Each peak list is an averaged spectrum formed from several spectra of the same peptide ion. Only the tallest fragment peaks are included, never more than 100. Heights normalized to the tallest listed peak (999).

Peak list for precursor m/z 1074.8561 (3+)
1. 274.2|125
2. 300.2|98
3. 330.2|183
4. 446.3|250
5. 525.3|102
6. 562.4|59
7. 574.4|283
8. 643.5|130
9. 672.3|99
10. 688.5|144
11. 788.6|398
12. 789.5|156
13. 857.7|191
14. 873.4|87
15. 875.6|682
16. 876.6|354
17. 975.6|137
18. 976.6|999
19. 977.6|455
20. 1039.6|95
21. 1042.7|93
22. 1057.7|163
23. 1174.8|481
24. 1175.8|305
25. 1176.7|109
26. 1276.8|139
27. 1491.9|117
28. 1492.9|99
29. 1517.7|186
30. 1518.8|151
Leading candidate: DYTYEAESKDDTVTLDTTVVTSTIQATVR, probability 90%
Mods: none
Theoretical neutral mass: 3221.5463 Da
Fragment assignments: 274.2 y2, 446.3 y4, 574.4 y5, 788.6 y7, 875.6 y8, 976.6 y9, 1174.8 y11, 1491.9 y14, 672.3 b5, 1517.7 b13, 1057.7 y10-H2O, 525.3 b4-H2O, 857.7 b15-H2O^2 or y8-H2O, 789.5 y7 isotope, 876.6 y8 isotope, 977.6 y9 isotope, 1175.8 y11 isotope, 1492.9 y14 isotope, 1518.8 b13 isotope

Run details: Derived from Zea mays. Spectra were acquired by HCD fragmentation. The fragment scans are low resolution (about ±0.5 m/z).